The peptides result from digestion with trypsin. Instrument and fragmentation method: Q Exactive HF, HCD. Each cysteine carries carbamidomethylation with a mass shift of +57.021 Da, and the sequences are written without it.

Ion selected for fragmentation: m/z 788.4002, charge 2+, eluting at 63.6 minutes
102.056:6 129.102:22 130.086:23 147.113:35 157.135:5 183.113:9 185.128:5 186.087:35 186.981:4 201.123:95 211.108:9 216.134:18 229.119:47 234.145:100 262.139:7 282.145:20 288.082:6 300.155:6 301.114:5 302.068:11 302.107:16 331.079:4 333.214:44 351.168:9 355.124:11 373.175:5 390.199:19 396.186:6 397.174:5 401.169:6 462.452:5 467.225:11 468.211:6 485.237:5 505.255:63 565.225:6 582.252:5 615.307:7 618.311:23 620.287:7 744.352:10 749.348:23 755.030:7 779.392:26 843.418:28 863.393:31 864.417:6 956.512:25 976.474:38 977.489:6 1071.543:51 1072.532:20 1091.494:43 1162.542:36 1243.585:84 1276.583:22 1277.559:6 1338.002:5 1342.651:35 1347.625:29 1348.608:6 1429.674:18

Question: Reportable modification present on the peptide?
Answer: No.

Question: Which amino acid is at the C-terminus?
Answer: The residue is lysine (K).

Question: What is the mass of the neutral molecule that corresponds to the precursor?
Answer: The m/z less the proton mass (1.00728), all multiplied by 2, is 1574.786 Da.

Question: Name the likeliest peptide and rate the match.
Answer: SREIEEVLDGDVSK
Probability correct: 99%
Other candidates: none

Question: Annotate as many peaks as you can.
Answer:
147.113  y1
234.145  y2
333.214  y3
505.255  y5
620.287  y6
615.307  b5
744.352  b6
843.418  b7
956.512  b8
1071.543  b9
1243.585  b11
1342.651  b12
1429.674  b13
129.102  y1-18
130.086  y1-17
216.134  y2-18
1072.532  y10-18
779.392  p-18^2
288.082  int(DGD)
401.169  int(LDGD)
102.056  Imm-E
Likely co-fragmented peptide: EVANADLNMIDQDK, charge 2, m/z 788.37; its peaks: b2 229.119, y2 262.139, b3 300.155, y3 390.199, b5 485.237, y5 618.311, y6 749.348, y7 863.393, y8 976.474, y10 1162.542, y11 1276.583, y12 1347.625